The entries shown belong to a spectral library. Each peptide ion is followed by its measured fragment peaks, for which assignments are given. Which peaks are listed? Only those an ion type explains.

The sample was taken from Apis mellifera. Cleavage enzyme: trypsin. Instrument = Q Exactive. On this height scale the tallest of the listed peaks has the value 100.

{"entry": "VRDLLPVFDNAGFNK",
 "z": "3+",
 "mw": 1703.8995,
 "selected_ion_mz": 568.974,
 "peakList": [[120.081, 72, "b2-NH3 2+"], [129.102, 14, "y1-H2O"], [147.113, 4, "y1"], [244.130, 4, "y2-NH3"], [261.156, 11, "y2"], [371.203, 9, "b3"], [408.223, 5, "y3"], [456.293, 5, "a4"], [465.249, 10, "y4"], [484.289, 22, "b4"], [536.283, 6, "y5"], [597.371, 100, "b5"], [650.328, 14, "y6"], [748.322, 2, "y7-NH3"], [765.350, 18, "y7"], [765.496, 35, "a7"], [793.492, 26, "b7"], [895.388, 3, "y8-NH3"], [912.414, 29, "y8"], [1055.577, 2, "b9"]]}
Estimated probability: 99%

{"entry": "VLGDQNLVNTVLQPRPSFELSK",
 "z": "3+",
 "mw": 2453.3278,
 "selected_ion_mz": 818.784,
 "peakList": [[120.081, 5, "imm(F)"], [129.102, 8, "y1-H2O"], [130.086, 6, "y1-NH3"], [147.113, 9, "y1"], [173.056, 4, "internal-GD"], [185.165, 58, "a2"], [200.140, 5, "internal-NL-CO"], [213.160, 23, "b2"], [216.098, 5, "internal-NT"], [228.134, 6, "internal-NL"], [234.145, 19, "y2"], [243.109, 5, "internal-QN"], [244.092, 6, "internal-DQ"], [286.141, 5, "internal-LGD"], [297.155, 7, "internal-VNT-H2O"], [301.113, 7, "internal-GDQ"], [315.167, 9, "internal-VNT"], [327.202, 7, "internal-NLV"], [347.229, 9, "y3"], [356.192, 4, "internal-QNL"], [385.206, 4, "b4"], [428.247, 5, "internal-LVNT"], [610.282, 10, "b6-NH3"], [627.304, 7, "b6"], [807.419, 4, "y7"], [914.508, 8, "y16 2+"], [1042.558, 5, "y9-H2O"], [1060.577, 70, "y9"], [1170.610, 7, "y10-H2O"], [1188.640, 20, "y10"], [1301.722, 54, "y11"], [1400.795, 30, "y12"], [1501.849, 35, "y13"], [1597.845, 17, "y14-H2O"], [1615.888, 100, "y14"], [1714.956, 84, "y15"], [1942.071, 19, "y17"], [2053.119, 7, "y18-NH3"], [2242.172, 22, "y20"]]}
Estimated probability: 99%

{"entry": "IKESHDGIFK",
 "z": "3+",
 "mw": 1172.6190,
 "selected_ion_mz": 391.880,
 "peakList": [[110.072, 26, "imm(H)"], [120.081, 48, "imm(F)"], [129.102, 100, "y1-H2O"], [130.086, 27, "y1-NH3"], [147.113, 27, "y1"], [294.181, 30, "y2"], [340.125, 4, "internal-SHD"], [464.286, 14, "y4"], [469.165, 3, "internal-ESHD"], [482.236, 14, "internal-KESH"], [579.313, 9, "y5"], [739.370, 4, "a7"], [767.367, 6, "b7"], [803.400, 10, "y7"], [914.428, 4, "y8-H2O"]]}
Estimated probability: 99%

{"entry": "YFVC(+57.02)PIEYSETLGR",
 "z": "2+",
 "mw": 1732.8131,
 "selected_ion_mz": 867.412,
 "peakList": [[120.081, 20, "imm(F)"], [136.076, 36, "imm(Y)"], [175.120, 18, "y1"], [260.108, 5, "internal-VC(+57.02)"], [283.144, 60, "a2"], [311.138, 45, "b2"], [410.205, 6, "b3"], [825.404, 22, "y7"], [954.445, 35, "y8"], [1067.546, 10, "y9"], [1164.587, 100, "y10"], [1324.610, 40, "y11"]]}
Estimated probability: 99%

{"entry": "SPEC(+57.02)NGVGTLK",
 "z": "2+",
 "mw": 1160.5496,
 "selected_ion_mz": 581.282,
 "peakList": [[129.102, 81, "y1-H2O"], [130.086, 43, "y1-NH3"], [133.043, 12, "imm(C(cam))"], [147.113, 62, "y1"], [157.097, 74, "a2"], [185.092, 55, "b2"], [199.108, 32, "internal-PE-CO"], [227.102, 28, "internal-PE"], [260.197, 36, "y2"], [296.125, 18, "b3-H2O"], [314.134, 22, "b3"], [371.232, 12, "internal-VGTL"], [387.133, 12, "internal-PEC(+57.02)"], [400.255, 20, "y4-H2O"], [418.266, 53, "y4"], [517.332, 10, "y5"], [574.355, 38, "y6"], [671.372, 10, "y7-NH3"], [688.403, 39, "y7"], [848.428, 93, "y8"], [959.462, 27, "y9-H2O"], [960.449, 15, "y9-NH3"], [977.472, 100, "y9"], [1074.520, 60, "y10"]]}
Estimated probability: 99%